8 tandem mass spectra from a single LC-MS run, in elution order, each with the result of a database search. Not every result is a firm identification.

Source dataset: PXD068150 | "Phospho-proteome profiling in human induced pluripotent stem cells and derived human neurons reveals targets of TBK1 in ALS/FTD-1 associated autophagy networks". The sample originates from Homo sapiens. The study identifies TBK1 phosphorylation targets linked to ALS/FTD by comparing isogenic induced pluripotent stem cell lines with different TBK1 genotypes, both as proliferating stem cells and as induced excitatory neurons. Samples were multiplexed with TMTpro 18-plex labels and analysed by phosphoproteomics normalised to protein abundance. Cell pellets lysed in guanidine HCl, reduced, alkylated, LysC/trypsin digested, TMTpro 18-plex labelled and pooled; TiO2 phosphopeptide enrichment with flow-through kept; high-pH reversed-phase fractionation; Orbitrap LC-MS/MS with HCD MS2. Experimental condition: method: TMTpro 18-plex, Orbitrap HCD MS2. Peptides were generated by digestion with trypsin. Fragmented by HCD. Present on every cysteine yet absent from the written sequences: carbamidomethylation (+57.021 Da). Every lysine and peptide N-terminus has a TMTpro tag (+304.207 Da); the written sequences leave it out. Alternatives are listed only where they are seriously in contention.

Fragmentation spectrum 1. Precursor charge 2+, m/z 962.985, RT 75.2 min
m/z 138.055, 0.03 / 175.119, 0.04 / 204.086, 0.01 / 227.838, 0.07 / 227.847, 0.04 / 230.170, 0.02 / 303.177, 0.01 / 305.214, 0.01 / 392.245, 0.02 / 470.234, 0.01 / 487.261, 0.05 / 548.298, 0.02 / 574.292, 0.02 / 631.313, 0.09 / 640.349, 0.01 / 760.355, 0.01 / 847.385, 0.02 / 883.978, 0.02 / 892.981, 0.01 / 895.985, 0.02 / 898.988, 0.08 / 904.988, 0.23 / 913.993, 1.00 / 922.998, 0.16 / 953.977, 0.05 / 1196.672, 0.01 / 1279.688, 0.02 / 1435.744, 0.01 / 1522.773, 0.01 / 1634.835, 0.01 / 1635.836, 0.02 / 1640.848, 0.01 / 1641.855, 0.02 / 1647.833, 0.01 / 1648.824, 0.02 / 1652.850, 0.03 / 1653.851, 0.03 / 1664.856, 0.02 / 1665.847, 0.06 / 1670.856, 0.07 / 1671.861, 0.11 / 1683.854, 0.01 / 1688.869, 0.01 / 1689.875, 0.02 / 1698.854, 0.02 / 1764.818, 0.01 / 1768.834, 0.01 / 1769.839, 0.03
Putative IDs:
1. SSS[Phospho]KSEGSPSQR (weak)
2. SS[Phospho]SKSEGSPSQR (weak)
Too few site-determining ions to place the modification firmly.
Measured neutral mass: 1923.955 Da
Explained peaks for the leading candidate:
175.119 y1
303.177 y2
487.261 y4
574.292 y5
631.313 y6
760.355 y7
847.385 y8
1279.688 y9
640.349 y9 2+
392.245 b1
470.234 y4-NH3
1435.744 y11-H3PO4
548.298 b3-H3PO4
1196.672 b6-H3PO4
913.993 prec-H3PO4 2+
953.977 prec-H2O 2+
305.214 intact tag

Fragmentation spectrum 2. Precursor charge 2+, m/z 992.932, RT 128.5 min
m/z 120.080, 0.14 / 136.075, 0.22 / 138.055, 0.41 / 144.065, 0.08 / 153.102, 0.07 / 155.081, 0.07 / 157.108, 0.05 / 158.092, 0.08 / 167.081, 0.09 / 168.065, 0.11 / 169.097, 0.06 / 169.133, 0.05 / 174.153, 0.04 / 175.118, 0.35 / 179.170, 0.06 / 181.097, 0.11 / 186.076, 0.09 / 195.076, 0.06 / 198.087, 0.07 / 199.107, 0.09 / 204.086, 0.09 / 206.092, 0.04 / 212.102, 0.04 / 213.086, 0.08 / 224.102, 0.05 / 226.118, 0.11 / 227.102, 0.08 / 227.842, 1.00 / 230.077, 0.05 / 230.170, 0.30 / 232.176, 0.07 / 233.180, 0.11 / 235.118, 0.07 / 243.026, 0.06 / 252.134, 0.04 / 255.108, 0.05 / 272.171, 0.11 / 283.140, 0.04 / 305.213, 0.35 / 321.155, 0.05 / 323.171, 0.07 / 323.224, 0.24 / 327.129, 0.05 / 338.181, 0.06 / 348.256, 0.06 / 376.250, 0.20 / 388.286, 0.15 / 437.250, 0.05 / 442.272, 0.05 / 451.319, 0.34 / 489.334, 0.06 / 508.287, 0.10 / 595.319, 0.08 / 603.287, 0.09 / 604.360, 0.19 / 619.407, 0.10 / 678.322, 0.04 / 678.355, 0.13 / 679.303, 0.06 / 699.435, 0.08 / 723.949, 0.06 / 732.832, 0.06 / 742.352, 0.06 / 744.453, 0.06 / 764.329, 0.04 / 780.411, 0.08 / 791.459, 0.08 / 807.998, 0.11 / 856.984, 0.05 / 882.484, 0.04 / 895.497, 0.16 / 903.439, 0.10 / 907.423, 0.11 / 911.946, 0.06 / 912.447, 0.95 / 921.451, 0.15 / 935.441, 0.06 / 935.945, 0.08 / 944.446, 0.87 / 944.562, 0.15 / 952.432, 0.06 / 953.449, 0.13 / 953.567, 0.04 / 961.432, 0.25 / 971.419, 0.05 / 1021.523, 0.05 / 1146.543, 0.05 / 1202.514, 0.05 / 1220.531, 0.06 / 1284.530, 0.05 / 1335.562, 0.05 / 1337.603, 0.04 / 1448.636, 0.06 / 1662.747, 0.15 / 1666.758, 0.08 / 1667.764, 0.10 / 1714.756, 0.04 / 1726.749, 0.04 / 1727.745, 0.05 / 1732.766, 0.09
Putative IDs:
1. ALDQS[Phospho]DNDM[Oxidation]SAVYR (strong)
Explained intensity: 19% | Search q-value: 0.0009 | Measured neutral mass: 1983.849 Da
Explained peaks:
175.118 y1
338.181 y2
437.250 y3
508.287 y4
595.319 y5
742.352 y6
971.419 y8
376.250 b1
489.334 b2
604.360 b3
157.108 y1-H2O
158.092 y1-NH3
321.155 y2-NH3
678.355 y6-CH4SO
907.423 y8-CH4SO
348.256 a1
136.075 immonium Y
305.213 intact tag

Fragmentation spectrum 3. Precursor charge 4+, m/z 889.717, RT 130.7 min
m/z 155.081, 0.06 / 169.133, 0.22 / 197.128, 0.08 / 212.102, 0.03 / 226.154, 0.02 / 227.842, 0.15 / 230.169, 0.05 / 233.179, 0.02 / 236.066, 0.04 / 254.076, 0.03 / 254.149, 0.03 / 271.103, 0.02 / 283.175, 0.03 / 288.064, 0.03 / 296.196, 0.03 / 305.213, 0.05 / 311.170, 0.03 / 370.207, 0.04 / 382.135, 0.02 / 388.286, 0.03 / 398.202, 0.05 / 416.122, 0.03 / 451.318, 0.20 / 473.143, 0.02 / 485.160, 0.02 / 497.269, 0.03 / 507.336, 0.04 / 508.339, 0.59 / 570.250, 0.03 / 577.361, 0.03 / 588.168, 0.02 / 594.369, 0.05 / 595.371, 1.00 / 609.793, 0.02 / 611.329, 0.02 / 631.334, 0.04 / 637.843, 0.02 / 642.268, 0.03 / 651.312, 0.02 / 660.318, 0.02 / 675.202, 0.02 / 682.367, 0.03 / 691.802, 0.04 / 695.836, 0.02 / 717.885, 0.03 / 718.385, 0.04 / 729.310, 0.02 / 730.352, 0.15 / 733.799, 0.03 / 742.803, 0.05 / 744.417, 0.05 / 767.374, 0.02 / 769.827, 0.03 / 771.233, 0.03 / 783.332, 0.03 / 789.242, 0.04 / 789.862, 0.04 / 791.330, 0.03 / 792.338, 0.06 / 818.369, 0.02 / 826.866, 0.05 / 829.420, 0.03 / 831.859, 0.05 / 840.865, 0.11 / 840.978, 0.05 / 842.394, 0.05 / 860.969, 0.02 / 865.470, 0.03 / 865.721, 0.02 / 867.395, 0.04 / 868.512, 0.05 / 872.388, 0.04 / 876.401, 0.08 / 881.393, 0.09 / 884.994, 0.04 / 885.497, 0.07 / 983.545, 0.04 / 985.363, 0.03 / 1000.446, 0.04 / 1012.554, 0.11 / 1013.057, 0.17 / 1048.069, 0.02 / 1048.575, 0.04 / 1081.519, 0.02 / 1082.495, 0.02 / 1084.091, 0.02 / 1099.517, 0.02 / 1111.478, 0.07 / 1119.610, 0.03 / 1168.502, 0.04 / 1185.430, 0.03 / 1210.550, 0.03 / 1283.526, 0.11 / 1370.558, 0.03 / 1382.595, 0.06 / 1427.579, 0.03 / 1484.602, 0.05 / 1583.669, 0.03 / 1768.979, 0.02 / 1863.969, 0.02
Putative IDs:
1. S[Phospho]AGELPAAHTAAAPGTPGEAAETPARPGLAK (strong)
Explained intensity: 19% | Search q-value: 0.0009 | Measured neutral mass: 3554.839 Da
Explained peaks:
451.318 y1
1768.979 y15
884.994 y15 2+
1012.554 y18 2+
1048.069 y19 2+
729.310 b4
842.394 b5
1081.519 b8
609.793 b9 2+
660.318 b10 2+
695.836 b11 2+
631.334 b4-H3PO4
744.417 b5-H3PO4
983.545 b8-H3PO4
611.329 b10-H3PO4 2+
651.312 b10-H2O 2+
682.367 b12-H3PO4 2+
717.885 b13-H3PO4 2+
305.213 intact tag
718.385 b13-H3PO4 2+ isotope
885.497 y15 2+ isotope
1013.057 y18 2+ isotope
1048.575 y19 2+ isotope

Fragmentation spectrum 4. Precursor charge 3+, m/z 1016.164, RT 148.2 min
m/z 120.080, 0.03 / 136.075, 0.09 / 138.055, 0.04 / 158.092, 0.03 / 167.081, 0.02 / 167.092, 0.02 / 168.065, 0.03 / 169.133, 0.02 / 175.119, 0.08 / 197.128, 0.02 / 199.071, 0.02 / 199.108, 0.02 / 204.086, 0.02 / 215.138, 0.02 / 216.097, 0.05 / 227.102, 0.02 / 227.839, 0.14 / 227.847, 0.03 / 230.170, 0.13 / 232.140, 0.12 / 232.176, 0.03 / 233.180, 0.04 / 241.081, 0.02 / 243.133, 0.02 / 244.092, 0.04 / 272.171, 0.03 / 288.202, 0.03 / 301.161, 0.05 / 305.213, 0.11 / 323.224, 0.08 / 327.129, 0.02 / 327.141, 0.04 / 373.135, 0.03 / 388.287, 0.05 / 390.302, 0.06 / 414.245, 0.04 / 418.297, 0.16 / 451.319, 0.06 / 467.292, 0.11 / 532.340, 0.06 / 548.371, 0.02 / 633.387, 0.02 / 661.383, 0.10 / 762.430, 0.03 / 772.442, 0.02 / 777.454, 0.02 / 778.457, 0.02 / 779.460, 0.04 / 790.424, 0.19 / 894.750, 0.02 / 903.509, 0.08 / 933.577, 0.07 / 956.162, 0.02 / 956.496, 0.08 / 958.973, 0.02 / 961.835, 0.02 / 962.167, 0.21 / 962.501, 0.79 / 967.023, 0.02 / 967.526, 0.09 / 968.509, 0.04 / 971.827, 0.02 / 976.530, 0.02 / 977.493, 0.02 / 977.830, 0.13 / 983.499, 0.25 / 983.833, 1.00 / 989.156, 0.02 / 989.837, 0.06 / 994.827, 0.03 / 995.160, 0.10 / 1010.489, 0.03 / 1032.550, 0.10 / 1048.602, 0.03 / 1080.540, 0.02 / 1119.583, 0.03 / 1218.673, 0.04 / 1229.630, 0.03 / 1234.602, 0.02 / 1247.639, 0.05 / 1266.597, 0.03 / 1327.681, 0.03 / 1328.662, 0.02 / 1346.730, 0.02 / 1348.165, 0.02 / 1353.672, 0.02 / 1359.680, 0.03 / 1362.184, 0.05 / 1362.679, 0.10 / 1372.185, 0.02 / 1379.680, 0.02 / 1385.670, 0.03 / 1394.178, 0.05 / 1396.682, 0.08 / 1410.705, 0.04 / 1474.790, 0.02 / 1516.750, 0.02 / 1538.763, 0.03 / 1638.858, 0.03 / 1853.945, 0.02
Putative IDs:
1. INEELESQYQQSM[Oxidation]DSKLS[Phospho]GR (very strong)
Explained intensity: 31% | Measured neutral mass: 3045.470 Da
Explained peaks:
175.119 y1
232.140 y2
418.297 b1
532.340 b2
661.383 b3
790.424 b4
903.509 b5
1032.550 b6
1119.583 b7
1247.639 b8
1410.705 b9
1538.763 b10
158.092 y1-NH3
301.161 y3-H3PO4
414.245 y4-H3PO4
933.577 y6-H3PO4
467.292 y6-H3PO4 2+
1048.602 y7-H3PO4
958.973 y14-H3PO4 2+
1229.630 b8-H2O
390.302 a1
633.387 a3
762.430 a4
983.499 prec-H3PO4 3+
994.827 prec-CH4SO 3+
1010.489 prec-NH3 3+
373.135 internal-NEE
136.075 immonium Y
305.213 intact tag

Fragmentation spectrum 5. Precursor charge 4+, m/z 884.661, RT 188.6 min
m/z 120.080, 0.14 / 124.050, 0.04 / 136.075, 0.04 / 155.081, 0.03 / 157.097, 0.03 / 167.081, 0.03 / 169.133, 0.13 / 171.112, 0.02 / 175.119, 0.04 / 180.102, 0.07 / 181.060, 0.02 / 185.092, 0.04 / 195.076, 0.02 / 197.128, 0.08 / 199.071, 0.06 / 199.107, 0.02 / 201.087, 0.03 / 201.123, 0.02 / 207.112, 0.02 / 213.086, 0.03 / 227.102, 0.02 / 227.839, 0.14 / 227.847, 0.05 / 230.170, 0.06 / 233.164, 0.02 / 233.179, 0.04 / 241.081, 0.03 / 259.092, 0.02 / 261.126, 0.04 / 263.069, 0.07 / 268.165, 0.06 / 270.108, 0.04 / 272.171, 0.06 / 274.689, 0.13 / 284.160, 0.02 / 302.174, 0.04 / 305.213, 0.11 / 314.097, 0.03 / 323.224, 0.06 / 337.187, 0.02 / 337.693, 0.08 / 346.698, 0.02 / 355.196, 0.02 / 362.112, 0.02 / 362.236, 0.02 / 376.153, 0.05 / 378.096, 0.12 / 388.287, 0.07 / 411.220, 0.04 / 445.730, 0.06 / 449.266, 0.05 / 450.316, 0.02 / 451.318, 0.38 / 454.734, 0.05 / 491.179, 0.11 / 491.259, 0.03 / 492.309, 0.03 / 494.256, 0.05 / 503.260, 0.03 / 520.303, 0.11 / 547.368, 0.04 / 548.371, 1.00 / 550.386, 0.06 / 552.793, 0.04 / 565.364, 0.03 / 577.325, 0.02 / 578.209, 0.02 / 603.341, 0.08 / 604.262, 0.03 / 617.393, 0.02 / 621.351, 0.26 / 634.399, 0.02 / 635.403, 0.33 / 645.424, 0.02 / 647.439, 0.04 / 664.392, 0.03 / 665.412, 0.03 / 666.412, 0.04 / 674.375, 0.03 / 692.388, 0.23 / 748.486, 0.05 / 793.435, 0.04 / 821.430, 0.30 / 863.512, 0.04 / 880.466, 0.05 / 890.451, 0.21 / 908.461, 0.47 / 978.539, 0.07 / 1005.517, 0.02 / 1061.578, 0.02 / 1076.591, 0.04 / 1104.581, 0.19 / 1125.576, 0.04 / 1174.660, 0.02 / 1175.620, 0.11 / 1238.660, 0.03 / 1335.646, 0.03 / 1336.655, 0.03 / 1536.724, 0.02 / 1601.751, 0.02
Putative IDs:
1. GSATAESPVACSNS[Phospho]CSSFILM[Oxidation]DDLSPK (very weak)
2. GSATAESPVACSNSCSS[Phospho]FILM[Oxidation]DDLSPK (very weak)
3. GSATAESPVACSNSCS[Phospho]SFILM[Oxidation]DDLSPK (very weak)
4. GSATAESPVACS[Phospho]NSCSSFILM[Oxidation]DDLSPK (very weak)
Too few site-determining ions to place the modification firmly.
Measured neutral mass: 3534.615 Da
Explained peaks for the leading candidate:
451.318 y1
548.371 y2
274.689 y2 2+
635.403 y3
748.486 y4
863.512 y5
978.539 y6
1125.576 y7
1238.660 y8
362.236 b1
449.266 b2
520.303 b3
621.351 b4
692.388 b5
821.430 b6
908.461 b7
1005.517 b8
1104.581 b9
1175.620 b10
1335.646 b11
1536.724 b13
617.393 y3-H2O
1061.578 y7-CH4SO
1174.660 y8-CH4SO
603.341 b4-H2O
674.375 b5-H2O
890.451 b7-H2O
492.309 a3
664.392 a5
793.435 a6
880.466 a7
1076.591 a9
157.097 internal-SP-CO
167.081 internal-SP-H2O
169.133 internal-PV-CO
171.112 internal-VA
185.092 internal-SP
197.128 internal-PV
201.087 internal-AE
201.123 internal-LS
261.126 internal-LM[Oxidation]
263.069 internal-M[Oxidation]D
268.165 internal-PVA
284.160 internal-SPV
355.196 internal-SPVA
362.112 internal-CSN
376.153 internal-LM[Oxidation]D
378.096 internal-M[Oxidation]DD
491.179 internal-LM[Oxidation]DD
120.080 immonium F
305.213 intact tag
1336.655 b11 isotope

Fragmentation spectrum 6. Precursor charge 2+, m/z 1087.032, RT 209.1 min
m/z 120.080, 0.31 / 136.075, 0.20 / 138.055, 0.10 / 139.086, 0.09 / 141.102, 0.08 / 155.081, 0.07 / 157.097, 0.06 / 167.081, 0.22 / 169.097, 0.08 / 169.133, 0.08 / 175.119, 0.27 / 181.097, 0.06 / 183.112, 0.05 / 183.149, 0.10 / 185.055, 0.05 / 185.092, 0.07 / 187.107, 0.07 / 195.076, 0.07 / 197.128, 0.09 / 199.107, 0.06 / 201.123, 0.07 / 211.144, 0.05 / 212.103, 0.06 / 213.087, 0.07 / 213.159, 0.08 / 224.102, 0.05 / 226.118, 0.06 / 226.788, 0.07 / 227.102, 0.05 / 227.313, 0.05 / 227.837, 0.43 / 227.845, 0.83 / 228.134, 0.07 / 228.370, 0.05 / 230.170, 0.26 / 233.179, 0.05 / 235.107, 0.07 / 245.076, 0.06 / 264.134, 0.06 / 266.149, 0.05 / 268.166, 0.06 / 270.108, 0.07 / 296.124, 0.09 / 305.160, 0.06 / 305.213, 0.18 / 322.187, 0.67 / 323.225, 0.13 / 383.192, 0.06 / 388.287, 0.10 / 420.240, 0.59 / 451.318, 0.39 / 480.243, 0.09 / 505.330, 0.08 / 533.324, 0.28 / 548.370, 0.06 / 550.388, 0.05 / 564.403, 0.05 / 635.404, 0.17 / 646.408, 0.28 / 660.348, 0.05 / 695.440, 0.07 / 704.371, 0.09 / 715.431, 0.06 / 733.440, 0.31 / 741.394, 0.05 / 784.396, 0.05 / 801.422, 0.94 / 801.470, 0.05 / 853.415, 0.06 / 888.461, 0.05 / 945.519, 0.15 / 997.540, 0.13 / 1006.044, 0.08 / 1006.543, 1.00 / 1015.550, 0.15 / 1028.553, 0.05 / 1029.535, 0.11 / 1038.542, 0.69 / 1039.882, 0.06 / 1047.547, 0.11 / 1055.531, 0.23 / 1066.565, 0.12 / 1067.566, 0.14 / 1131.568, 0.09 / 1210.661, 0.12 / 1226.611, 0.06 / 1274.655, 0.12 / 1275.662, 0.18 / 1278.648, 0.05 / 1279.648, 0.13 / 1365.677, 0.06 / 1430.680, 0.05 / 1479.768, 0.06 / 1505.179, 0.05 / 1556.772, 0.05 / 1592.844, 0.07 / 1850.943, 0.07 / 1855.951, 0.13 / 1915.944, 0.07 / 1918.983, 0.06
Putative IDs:
1. DILSPDM[Oxidation]IS[Phospho]PPLGDFR (very strong)
Explained intensity: 34% | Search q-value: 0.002 | Measured neutral mass: 2172.049 Da
Explained peaks:
175.119 y1
322.187 y2
704.371 y6
801.422 y7
420.240 b1
533.324 b2
646.408 b3
733.440 b4
945.519 b6
305.160 y2-NH3
784.396 y7-NH3
715.431 b4-H2O
1028.553 b7-CH4SO
1274.655 b9-H3PO4
505.330 a2
268.166 internal-PLG
383.192 internal-PLGD
480.243 internal-PPLGD
120.080 immonium F
305.213 intact tag
1275.662 b9-H3PO4 isotope

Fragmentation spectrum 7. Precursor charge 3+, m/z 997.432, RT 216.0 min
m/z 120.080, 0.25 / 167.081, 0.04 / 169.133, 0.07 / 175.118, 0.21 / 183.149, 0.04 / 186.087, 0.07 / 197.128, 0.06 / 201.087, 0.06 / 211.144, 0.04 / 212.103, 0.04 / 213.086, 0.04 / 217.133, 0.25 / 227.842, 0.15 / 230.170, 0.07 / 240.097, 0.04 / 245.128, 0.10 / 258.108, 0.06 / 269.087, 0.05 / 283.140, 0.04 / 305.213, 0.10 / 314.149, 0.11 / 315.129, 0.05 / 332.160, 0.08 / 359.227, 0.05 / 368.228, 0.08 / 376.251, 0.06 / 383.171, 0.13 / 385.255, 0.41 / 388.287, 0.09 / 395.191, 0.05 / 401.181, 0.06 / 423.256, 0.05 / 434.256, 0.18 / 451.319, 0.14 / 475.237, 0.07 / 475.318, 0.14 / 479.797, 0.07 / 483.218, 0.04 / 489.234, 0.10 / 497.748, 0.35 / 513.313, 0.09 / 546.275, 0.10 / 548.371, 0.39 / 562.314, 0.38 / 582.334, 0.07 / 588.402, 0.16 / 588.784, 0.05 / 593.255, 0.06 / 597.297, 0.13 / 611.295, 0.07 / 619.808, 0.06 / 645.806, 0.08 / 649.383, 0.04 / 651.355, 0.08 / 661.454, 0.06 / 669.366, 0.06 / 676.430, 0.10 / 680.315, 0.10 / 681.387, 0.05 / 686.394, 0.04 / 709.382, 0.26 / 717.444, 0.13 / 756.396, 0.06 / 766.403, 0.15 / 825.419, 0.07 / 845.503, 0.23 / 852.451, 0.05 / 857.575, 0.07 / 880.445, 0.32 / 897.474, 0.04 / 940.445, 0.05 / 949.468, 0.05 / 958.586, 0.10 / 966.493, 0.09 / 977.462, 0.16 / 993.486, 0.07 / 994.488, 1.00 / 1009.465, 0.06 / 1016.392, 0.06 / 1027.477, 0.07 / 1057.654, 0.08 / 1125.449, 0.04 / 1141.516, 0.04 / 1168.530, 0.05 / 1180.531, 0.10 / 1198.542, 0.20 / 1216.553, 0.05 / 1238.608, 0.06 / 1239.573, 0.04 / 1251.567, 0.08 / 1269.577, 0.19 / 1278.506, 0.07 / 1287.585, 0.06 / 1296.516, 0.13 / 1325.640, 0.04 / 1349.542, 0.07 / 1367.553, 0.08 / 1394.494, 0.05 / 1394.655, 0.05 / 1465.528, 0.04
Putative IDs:
1. EQFGNNPFSSLAGNSDS[Phospho]SSS[Phospho]QPLR (moderate)
2. EQFGNNPFSSLAGNS[Phospho]DSSSS[Phospho]QPLR (very weak)
Too few site-determining ions to place the modification firmly.
Measured neutral mass: 2989.274 Da
Explained peaks for the leading candidate:
175.118 y1
385.255 y3
513.313 y4
680.315 y5
1394.494 y12
1465.528 y13
434.256 b1
562.314 b2
709.382 b3
766.403 b4
880.445 b5
994.488 b6
1238.608 b8
1325.640 b9
368.228 y3-NH3
582.334 y5-H3PO4
669.366 y6-H3PO4
756.396 y7-H3PO4
1125.449 y10-H3PO4
1296.516 y12-H3PO4
1367.553 y13-H3PO4
977.462 b6-NH3
1394.655 b10-H2O
681.387 a3
852.451 a5
966.493 a6
314.149 internal-PFS-H2O
332.160 internal-PFS
120.080 immonium F
305.213 intact tag

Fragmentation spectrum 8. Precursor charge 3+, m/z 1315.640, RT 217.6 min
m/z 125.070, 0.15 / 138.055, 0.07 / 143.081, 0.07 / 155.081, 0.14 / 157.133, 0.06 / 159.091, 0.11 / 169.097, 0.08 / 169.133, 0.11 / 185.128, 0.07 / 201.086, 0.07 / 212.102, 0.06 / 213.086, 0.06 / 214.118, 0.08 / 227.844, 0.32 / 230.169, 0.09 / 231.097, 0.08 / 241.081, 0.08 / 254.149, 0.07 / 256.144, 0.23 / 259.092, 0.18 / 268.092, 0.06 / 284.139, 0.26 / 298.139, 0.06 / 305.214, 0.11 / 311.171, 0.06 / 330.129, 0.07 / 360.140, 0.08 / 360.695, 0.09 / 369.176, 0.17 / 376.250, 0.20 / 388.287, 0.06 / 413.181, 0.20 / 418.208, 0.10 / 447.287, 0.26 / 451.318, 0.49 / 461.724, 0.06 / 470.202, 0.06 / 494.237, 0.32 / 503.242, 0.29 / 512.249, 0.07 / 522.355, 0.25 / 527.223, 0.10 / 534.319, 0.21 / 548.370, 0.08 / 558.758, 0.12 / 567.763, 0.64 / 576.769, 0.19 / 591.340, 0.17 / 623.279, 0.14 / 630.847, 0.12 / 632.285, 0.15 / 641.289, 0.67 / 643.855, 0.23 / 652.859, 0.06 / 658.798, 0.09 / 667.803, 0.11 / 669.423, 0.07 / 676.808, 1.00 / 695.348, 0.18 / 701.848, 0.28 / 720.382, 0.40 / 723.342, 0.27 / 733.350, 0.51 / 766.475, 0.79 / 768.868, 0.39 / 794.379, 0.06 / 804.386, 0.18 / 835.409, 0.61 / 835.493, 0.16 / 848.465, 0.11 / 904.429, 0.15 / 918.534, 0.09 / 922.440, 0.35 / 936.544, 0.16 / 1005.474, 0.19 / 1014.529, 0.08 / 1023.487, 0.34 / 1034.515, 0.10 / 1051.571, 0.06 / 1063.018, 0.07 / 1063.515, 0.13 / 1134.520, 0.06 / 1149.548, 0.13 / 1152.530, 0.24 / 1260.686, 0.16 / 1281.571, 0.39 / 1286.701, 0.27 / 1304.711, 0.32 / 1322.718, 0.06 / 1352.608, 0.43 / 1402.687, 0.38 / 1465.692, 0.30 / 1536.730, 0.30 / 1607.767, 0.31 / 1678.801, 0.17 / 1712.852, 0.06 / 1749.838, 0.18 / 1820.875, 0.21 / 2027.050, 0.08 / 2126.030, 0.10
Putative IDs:
1. AASGEDSTEEALAAAAAPWEGGPVPGVDTS[Phospho]PFAK (very strong)
Explained intensity: 60% | Measured neutral mass: 3943.898 Da
Explained peaks:
451.318 y1
522.355 y2
669.423 y3
766.475 y4
1034.515 y6
1149.548 y7
1402.687 y10
701.848 y10 2+
1712.852 y14
1063.018 y17 2+
376.250 b1
447.287 b2
534.319 b3
591.340 b4
720.382 b5
835.409 b6
922.440 b7
1023.487 b8
1152.530 b9
1281.571 b10
1352.608 b11
1465.692 b12
1536.730 b13
1607.767 b14
1678.801 b15
1749.838 b16
1820.875 b17
835.493 y5-H3PO4
936.544 y6-H3PO4
1051.571 y7-H3PO4
1304.711 y10-H3PO4
652.859 y10-H3PO4 2+
2027.050 y17-H3PO4
904.429 b7-H2O
1005.474 b8-H2O
1134.520 b9-H2O
143.081 internal-AA
155.081 internal-GP
157.133 internal-AL-CO
169.097 internal-AP
185.128 internal-AL
201.086 internal-EA
212.102 internal-GGP
213.086 internal-TE-H2O
214.118 internal-AAA
231.097 internal-TE
241.081 internal-EE-H2O
254.149 internal-GPV
256.144 internal-PW-CO
259.092 internal-EE
284.139 internal-PW
311.171 internal-AAAP
330.129 internal-EEA
360.140 internal-TEE
369.176 internal-PGVD
413.181 internal-PWE
470.202 internal-PWEG
527.223 internal-PWEGG
159.091 immonium W
305.214 intact tag
1063.515 y17 2+ isotope